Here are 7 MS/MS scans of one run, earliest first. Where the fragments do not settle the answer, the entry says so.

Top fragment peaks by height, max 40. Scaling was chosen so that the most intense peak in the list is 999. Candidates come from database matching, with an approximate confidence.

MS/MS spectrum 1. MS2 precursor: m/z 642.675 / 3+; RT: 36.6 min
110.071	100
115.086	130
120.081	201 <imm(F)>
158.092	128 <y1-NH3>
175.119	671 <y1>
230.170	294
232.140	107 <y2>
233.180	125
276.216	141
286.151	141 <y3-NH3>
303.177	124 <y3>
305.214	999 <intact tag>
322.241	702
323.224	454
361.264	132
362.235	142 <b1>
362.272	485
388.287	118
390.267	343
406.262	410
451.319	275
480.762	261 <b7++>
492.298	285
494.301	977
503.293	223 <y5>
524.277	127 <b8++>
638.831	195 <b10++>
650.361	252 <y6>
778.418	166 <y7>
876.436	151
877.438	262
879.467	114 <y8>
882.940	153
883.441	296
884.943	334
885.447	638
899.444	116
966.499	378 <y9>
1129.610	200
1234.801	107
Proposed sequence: (tmtpro)-GRGAAND(me)STQFTVAGR
P(correct): 60%
Other contenders: (tmtpro)-GR(me)GAANDSTQFTVAGR, probability 25%

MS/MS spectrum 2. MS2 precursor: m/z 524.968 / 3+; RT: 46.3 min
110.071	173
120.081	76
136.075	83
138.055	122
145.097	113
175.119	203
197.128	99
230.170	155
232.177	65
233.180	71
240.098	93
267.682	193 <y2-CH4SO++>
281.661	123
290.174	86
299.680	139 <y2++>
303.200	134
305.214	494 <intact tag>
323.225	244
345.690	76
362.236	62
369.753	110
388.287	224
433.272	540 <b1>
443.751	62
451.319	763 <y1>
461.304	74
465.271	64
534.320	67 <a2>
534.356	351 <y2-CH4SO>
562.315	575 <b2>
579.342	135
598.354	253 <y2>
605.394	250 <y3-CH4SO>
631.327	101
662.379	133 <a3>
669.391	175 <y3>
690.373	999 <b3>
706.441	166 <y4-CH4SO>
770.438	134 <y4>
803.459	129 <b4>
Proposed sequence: (tmtpro)-QQ(deam)QLTAM(ox)K(tmtpro)
P(correct): 98%
Other contenders: n/a
Monoisotopic mass: 1571.8838 Da
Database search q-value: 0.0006
Stretches of unproven order: none

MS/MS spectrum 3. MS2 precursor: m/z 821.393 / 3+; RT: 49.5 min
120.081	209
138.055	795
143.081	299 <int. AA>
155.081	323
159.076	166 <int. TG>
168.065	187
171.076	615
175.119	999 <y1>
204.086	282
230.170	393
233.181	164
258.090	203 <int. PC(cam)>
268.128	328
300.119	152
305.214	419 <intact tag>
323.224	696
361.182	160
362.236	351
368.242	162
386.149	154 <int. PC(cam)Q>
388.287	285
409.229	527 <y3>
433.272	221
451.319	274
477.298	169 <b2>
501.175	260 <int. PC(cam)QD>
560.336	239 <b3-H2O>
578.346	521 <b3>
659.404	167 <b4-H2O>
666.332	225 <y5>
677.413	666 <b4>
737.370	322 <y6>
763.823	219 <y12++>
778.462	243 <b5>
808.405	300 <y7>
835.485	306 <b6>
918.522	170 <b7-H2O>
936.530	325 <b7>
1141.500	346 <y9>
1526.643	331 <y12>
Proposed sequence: (tmtpro)-ATTVTGTPC(cam)QDW(diox)AAQEPHR
P(correct): 85%
Other contenders: n/a
Monoisotopic mass: 2461.1617 Da
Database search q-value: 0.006
Stretches of unproven order: A1-T2, P8-Q10, D11-W12, Q15-E16, P17-H18

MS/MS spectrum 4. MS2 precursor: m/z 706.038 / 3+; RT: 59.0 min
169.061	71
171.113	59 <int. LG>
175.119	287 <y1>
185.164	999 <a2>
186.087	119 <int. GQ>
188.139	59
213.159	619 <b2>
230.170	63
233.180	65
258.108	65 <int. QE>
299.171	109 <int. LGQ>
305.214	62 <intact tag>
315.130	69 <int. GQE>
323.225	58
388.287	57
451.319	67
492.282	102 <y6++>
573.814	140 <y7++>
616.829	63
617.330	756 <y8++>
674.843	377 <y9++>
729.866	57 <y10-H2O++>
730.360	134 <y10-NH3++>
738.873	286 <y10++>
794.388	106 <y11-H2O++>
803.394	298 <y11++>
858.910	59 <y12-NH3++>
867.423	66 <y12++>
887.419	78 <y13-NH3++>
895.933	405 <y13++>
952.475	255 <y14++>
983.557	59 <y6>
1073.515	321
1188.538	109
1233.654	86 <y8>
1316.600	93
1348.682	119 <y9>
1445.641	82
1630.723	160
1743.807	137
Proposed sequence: IVLGQEQDSYGGK(tmtpro)FDR
P(correct): 99%
Other contenders: n/a
Monoisotopic mass: 2115.0921 Da
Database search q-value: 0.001
Stretches of unproven order: I1-V2, G11-D15

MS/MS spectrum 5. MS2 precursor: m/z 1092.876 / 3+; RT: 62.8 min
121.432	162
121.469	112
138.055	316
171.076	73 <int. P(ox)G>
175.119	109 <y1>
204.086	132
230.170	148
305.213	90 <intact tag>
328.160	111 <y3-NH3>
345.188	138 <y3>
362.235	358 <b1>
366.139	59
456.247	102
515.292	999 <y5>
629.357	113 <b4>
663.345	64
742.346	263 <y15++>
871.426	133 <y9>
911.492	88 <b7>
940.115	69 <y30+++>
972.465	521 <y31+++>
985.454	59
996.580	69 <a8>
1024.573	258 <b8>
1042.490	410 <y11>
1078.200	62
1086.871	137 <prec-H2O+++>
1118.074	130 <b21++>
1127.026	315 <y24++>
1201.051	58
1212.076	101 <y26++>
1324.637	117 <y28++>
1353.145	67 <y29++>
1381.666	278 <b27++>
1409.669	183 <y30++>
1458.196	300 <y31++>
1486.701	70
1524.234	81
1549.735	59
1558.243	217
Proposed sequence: (tmtpro)-GPP(ox)GPQGLP(ox)GLAGTAGEP(ox)GRDGNPGSDGLP(ox)GR
P(correct): 40%
Other contenders: n/a

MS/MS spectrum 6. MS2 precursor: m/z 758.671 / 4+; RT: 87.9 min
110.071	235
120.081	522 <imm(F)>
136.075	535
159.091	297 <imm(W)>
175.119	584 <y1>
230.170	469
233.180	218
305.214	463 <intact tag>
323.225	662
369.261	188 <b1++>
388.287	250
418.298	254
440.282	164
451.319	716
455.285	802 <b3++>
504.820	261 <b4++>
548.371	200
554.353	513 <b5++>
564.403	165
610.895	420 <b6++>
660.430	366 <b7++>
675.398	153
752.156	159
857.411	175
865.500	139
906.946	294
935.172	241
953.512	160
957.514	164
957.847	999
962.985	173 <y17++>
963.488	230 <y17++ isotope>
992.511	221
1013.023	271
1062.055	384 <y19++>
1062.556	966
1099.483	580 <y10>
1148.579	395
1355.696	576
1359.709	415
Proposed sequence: (tmtpro)-K(tmtpro)GDVVIVLTGWRPGSGFTNTM(diox)R
P(correct): 35%
Other contenders: n/a

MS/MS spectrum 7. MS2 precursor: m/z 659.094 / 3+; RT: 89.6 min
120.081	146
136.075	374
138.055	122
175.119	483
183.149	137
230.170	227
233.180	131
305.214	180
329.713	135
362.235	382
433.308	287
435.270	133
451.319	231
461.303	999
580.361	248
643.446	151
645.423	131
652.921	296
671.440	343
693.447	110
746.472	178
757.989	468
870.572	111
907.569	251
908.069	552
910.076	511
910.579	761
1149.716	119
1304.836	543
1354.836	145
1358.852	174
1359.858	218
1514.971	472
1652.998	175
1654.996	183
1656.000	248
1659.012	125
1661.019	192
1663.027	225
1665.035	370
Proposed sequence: no confident match

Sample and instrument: The sample is from Homo sapiens. Peptides were produced with trypsin as the protease. Acquisition: HCD on Orbitrap Exploris 480.